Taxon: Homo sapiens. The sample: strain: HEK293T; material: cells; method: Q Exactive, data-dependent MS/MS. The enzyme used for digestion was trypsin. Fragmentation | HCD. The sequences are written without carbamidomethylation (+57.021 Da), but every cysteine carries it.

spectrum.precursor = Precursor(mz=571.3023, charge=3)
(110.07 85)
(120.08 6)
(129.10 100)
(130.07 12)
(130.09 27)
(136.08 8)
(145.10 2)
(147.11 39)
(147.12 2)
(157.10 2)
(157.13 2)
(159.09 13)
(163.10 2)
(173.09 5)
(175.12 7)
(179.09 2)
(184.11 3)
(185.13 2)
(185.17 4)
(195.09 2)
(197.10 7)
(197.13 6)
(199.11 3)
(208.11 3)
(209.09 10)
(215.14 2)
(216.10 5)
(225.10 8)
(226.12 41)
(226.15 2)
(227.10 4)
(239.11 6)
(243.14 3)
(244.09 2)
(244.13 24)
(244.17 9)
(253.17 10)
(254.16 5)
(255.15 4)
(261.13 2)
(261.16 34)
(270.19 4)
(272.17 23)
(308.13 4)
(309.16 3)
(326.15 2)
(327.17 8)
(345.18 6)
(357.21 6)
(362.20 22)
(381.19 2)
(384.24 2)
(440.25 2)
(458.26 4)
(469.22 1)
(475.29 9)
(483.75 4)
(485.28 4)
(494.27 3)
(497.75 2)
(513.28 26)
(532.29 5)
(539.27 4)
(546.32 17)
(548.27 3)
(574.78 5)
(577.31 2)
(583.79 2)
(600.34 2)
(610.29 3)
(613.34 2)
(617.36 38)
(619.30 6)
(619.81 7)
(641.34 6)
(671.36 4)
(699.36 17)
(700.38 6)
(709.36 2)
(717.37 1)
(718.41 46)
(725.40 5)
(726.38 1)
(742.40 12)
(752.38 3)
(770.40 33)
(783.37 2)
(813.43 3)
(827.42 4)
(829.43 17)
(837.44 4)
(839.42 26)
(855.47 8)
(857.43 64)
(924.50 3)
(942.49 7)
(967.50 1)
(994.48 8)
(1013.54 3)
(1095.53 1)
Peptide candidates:
#1 LRNEWASHTAALTNK - near certain, 99%
Modifications: none | Precursor error: +2.9 ppm | Backbone bonds with an ion: 13 of 14 | Measured neutral mass: 1710.885 Da | Residues whose order the peaks leave open: L1-R2
Explained peaks: y1-H2O at 129.10, immonium H at 110.07, b7 at 857.43, y7 at 718.41, y1 at 147.11, y6 at 617.36, y2 at 261.16, b6 at 770.40, y1-NH3 at 130.09, b4 at 513.28, b7-H2O at 839.42, y2-NH3 at 244.13, y3 at 362.20, b5 at 699.36, y5 at 546.32, a7 at 829.43, immonium W at 159.09, a6 at 742.40, b2-NH3 at 253.17, y4 at 475.29, int. SH at 225.10, b8 at 994.48, y8 at 855.47, int. SH-CO at 197.10, y9 at 942.49, y3-NH3 at 345.18, int. HT at 239.11, int. TAAL at 357.21, int. LT-H2O at 197.13, b10-H2O(2+) at 574.78, y3-NH3(2+) at 173.09, int. TN at 216.10, b2 at 270.19, a4 at 485.28, int. SHT-H2O at 308.13, b9-H2O(2+) at 539.27, y4-NH3 at 458.26, b6-H2O at 752.38, y2-H2O at 243.14, b9(2+) at 548.27, y10 at 1013.54, b3-NH3(2+) at 184.11, int. LT at 215.14, int. SHT at 326.15, b10(2+) at 583.79, int. AL at 185.13, int. AL-CO at 157.13, y6-NH3 at 600.34, b8(2+) at 497.75, int. NE at 244.09, b3 at 384.24, int. HTAA at 381.19, b13-H2O(2+) at 717.37, b9 at 1095.53